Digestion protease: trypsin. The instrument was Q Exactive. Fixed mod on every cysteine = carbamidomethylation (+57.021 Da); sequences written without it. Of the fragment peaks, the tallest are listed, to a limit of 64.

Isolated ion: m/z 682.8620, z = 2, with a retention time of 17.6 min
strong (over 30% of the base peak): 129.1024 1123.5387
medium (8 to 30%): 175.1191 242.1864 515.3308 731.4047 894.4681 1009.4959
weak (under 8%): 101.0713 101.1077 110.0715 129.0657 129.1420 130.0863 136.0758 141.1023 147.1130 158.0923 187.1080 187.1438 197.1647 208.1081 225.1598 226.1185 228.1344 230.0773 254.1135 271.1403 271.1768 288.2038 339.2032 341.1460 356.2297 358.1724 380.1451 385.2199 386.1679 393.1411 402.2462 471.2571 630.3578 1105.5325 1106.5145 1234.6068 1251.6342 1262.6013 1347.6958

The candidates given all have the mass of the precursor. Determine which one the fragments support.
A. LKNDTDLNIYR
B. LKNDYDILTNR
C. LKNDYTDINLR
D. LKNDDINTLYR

C
Tally of matched b and y ions: 8 for A, 9 for B, 13 for C and 8 for D.

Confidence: 99%
Assigned peaks: 101.1077 = immonium K, 136.0758 = immonium Y, 158.0923 = y1-17, 175.1191 = y1, 225.1598 = b2-17, 228.1344 = int. IN, 230.0773 = int. ND, 242.1864 = b2, 271.1768 = y2-17, 288.2038 = y2, 339.2032 = b3-17, 356.2297 = b3, 358.1724 = int. KND, 380.1451 = int. DYT, 385.2199 = y3-17, 393.1411 = int. NDY, 402.2462 = y3, 471.2571 = b4, 515.3308 = y4, 630.3578 = y5, 731.4047 = y6, 894.4681 = y7, 1009.4959 = y8, 1105.5325 = y9-18, 1106.5145 = y9-17, 1123.5387 = y9, 1234.6068 = y10-17, 1251.6342 = y10